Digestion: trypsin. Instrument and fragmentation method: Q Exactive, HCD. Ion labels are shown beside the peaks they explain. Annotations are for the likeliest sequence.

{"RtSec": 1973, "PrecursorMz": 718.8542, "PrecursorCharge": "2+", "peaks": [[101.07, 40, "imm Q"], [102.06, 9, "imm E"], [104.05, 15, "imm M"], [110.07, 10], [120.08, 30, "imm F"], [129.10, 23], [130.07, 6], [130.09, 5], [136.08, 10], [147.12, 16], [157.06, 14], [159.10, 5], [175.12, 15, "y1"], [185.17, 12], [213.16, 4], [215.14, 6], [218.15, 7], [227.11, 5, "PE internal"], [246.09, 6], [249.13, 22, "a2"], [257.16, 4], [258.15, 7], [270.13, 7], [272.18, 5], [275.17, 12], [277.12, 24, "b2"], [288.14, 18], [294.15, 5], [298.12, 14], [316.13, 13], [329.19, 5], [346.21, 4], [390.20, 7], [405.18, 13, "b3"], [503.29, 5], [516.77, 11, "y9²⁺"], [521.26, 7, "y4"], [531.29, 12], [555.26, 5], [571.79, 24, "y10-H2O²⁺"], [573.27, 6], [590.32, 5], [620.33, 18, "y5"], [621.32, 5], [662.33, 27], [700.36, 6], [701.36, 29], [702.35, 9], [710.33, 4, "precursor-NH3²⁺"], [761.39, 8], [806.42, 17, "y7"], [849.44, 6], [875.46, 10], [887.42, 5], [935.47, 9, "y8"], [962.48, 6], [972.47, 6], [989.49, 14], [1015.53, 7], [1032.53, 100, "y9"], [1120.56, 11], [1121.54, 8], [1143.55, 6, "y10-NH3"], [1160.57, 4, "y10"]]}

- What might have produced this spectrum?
  FEQPESVVNTMR (99%)

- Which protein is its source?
  Glutamine--fructose-6-phosphate aminotransferase [isomerizing] 1 (GFPT1, Q06210), residues 348 to 359.

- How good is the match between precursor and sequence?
  Error +12.0 ppm vs. calculated m/z 718.8456.

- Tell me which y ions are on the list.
  y1, y4, y5, y7, y8, y9 and y10.